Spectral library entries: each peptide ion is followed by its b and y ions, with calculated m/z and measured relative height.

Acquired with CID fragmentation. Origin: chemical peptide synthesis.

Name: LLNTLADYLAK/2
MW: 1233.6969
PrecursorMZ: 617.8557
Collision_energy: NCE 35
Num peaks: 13
227.175 14 b2
341.218 9 b3
442.266 14 b4
494.297 5 y4
504.772 14 y9 2+
555.350 36 b5
561.314 9 y10 2+
609.324 64 y5
680.361 100 y6
793.445 23 y7
894.493 18 y8
1008.536 59 y9
1017.562 5 b9

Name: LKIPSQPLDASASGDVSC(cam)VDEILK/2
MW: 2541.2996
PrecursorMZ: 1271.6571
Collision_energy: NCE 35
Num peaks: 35
502.324 28 y4
617.350 20 y5
667.414 28 b6
716.419 8 y6
775.872 4 y15 2+
790.420 8 b16 2+
876.450 20 y7
877.551 24 b8
913.951 8 b18 2+
938.454 24 y18 2+
963.482 44 y8
992.578 72 b9
1002.483 8 y19 2+
1020.999 8 b20 2+
1062.550 84 y9
1063.615 96 b10
1085.520 40 b21 2+
1142.062 12 b22 2+
1150.647 20 b11
1177.577 12 y10
1198.604 20 b23 2+
1215.115 4 y23 2+
1221.684 20 b12
1234.598 36 y11
1308.716 4 b13
1321.630 48 y12
1365.737 4 b14
1392.667 28 y13
1479.700 40 y14
1480.764 100 b15
1550.737 100 y15
1579.833 16 b16
1665.764 20 y16
1666.865 40 b17
1875.900 68 y18

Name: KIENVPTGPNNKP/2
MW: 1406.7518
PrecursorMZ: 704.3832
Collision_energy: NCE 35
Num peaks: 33
242.186 2 b2
244.166 5 y2
313.666 2 y6 2+
341.200 3 b6 2+
358.208 2 y3
371.229 6 b3
412.717 1 y8 2+
420.235 8 b8 2+
462.251 1 y9 2+
468.761 3 b9 2+
472.251 1 y4
485.272 3 b4
519.272 3 y10 2+
525.783 2 b10 2+
569.304 8 y5
582.804 7 b11 2+
584.340 100 b5
626.326 8 y6
640.336 73 y12 2+
646.852 29 b12 2+
681.393 18 b6
727.373 5 y7
782.441 14 b7
824.426 91 y8
839.462 12 b8
923.495 10 y9
936.515 3 b9
1037.537 11 y10
1050.558 9 b10
1164.601 19 b11
1166.580 14 y11
1279.664 8 y12
1292.696 6 b12

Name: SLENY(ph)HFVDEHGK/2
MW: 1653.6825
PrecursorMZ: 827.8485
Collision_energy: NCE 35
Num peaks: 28
330.166 2 b3
341.193 21 y3
416.203 1 y7 2+
444.209 3 b4
470.236 50 y4
484.733 4 y8 2+
535.721 4 b8 2+
585.263 46 y5
593.234 1 b9 2+
606.248 7 y9 2+
657.756 3 b10 2+
663.269 55 y10 2+
684.331 23 y6
687.239 18 b5
726.285 33 b11 2+
727.790 15 y11 2+
754.796 49 b12 2+
784.332 18 y12 2+
831.400 4 y7
968.458 35 y8
971.366 28 b7
1070.434 50 b8
1185.461 100 b9
1211.488 9 y9
1314.504 26 b10
1325.531 6 y10
1451.563 12 b11
1508.584 2 b12

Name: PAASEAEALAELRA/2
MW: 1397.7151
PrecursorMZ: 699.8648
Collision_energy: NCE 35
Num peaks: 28
240.134 6 b3
246.156 6 y2
327.166 4 b4
359.240 22 y3
456.209 11 b5
472.264 1 y9 2+
488.283 27 y4
527.246 11 b6
536.785 2 y10 2+
559.320 53 y5
580.301 2 y11 2+
615.820 3 y12 2+
651.338 7 y13 2+
655.341 100 b13 2+
656.289 78 b7
672.404 38 y6
727.326 19 b8
743.441 39 y7
840.410 26 b9
872.484 36 y8
911.447 17 b10
943.521 48 y9
1040.490 15 b11
1072.563 16 y10
1153.573 8 b12
1159.595 21 y11
1230.632 22 y12
1301.670 5 y13

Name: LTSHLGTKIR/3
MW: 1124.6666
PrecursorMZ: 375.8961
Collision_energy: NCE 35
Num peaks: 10
215.139 16 b2
288.203 2 y2
344.229 2 y6 2+
355.695 4 b7 2+
412.759 6 y7 2+
439.230 2 b4
456.275 100 y8 2+
506.799 77 y9 2+
574.367 3 y5
687.451 2 y6

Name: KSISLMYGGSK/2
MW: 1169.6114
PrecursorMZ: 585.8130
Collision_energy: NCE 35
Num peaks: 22
216.134 3 b2
234.145 2 y2
291.166 1 y3
329.218 3 b3
348.188 7 y4
412.223 2 b7 2+
416.250 3 b4
478.250 2 y9 2+
511.251 19 y5
512.760 5 b10 2+
521.766 2 y10 2+
529.334 9 b5
642.292 23 y6
660.375 7 b6
755.376 15 y7
823.438 5 b7
842.408 43 y8
880.460 2 b8
937.481 4 b9
955.492 38 y9
1024.513 20 b10
1042.524 100 y10

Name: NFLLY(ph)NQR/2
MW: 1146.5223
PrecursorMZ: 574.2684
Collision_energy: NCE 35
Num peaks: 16
175.119 3 y1
262.119 29 b2
303.178 3 y2
330.629 4 y4 2+
375.203 78 b3
387.171 3 y5 2+
417.220 14 y3
443.713 26 y6 2+
488.287 30 b4
517.247 16 y7 2+
660.250 73 y4
731.316 9 b5
773.334 100 y5
845.359 3 b6
886.418 83 y6
973.418 4 b7

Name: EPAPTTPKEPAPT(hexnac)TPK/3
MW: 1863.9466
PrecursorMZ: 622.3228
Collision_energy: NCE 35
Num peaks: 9
373.700 18 y5 2+
457.745 10 y7 2+
634.840 3 y10 2+
685.364 2 y11 2+
746.393 25 y5
784.414 2 y13 2+
819.933 1 y14 2+
822.436 100 b8
914.483 3 y7

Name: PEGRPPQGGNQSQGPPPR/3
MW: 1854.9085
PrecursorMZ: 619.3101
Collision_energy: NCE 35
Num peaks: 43
227.103 4 b2
233.642 2 y4 2+
272.172 3 y2
284.124 1 b3
317.669 1 b6 2+
326.182 1 y6 2+
369.224 5 y3
369.698 1 y7 2+
381.698 3 b7 2+
410.209 2 b8 2+
438.720 2 b9 2+
440.225 11 b4
466.277 19 y4
490.749 2 y9 2+
495.741 8 b10 2+
519.260 2 y10 2+
523.299 36 y5
537.278 5 b5
547.771 4 y11 2+
559.771 17 b11 2+
603.286 19 b12 2+
611.800 2 y12 2+
634.331 3 b6
651.357 15 y6
660.326 3 y13 2+
667.316 21 b13 2+
695.827 17 b14 2+
708.853 26 y14 2+
738.389 22 y7
744.353 4 b15 2+
762.389 6 b7
786.903 5 y15 2+
792.879 5 b16 2+
815.414 100 y16 2+
819.411 4 b8
841.406 1 b17 2+
866.448 4 y8
876.432 5 b9
879.935 56 y17 2+
980.491 2 y9
990.475 3 b10
1094.534 3 y11
1118.534 1 b11

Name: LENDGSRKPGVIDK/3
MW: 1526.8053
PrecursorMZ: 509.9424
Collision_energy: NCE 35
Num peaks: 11
243.134 8 b2
314.687 1 y6 2+
450.730 4 b8 2+
472.204 2 b4
577.302 1 b11 2+
586.325 9 y11 2+
628.366 3 y6
633.844 2 b12 2+
643.347 100 y12 2+
691.357 2 b13 2+
707.868 23 y13 2+